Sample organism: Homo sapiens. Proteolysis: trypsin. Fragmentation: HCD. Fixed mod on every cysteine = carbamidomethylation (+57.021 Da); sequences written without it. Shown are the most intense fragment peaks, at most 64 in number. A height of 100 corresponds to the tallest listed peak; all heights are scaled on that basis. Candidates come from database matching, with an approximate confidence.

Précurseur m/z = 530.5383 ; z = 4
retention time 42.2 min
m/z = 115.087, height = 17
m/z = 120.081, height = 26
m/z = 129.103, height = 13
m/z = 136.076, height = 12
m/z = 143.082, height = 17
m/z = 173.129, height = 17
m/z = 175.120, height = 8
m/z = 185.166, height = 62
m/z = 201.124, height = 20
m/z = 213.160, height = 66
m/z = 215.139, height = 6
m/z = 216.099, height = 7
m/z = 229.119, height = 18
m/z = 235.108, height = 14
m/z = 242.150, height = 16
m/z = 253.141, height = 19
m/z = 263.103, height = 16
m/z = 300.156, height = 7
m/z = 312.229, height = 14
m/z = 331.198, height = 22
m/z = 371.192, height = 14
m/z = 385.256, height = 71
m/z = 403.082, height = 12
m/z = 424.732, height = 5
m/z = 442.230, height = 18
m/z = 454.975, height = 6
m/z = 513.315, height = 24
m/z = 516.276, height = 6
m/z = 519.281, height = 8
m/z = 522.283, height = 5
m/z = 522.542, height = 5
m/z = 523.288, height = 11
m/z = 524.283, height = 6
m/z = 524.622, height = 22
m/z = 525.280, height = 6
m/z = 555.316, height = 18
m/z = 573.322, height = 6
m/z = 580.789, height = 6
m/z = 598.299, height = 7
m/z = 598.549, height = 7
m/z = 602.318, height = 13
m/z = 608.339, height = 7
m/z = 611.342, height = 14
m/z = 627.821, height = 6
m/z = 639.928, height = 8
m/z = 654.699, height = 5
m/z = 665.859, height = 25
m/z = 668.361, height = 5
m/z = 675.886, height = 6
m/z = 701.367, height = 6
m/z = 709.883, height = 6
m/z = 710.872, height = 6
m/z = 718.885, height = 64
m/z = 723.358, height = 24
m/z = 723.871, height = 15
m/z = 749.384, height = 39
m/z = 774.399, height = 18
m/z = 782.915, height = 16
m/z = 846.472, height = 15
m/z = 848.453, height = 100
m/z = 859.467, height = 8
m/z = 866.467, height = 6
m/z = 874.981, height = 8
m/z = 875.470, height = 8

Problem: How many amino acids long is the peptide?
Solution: Residue count: 20.

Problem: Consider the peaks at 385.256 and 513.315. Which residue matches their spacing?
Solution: Observed difference: 128.059. Matching residue: glutamine (Q). Residue mass: 128.059.

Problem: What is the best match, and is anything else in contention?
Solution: AAVEALQSQALHATSQQPLR
Match confidence: 0.99

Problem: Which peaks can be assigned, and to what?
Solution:
mz,ion
115.087,a2
143.082,b2
175.120,y1
242.150,b3
300.156,int. AVE
371.192,b4
385.256,y3
442.230,b5
513.315,y4
519.281,y9^2
522.283,y14^3
555.316,b6
611.342,y11^2
709.883,y13-18^2
718.885,y13^2
774.399,y14-17^2
782.915,y14^2
866.467,y16-17^2
874.981,y16^2

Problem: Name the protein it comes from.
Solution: Septin-8 (SEPTIN8, Q92599), residues 403 to 422.

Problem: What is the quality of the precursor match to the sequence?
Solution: The calculated m/z comes out at 530.5368, for an error of +2.8 ppm.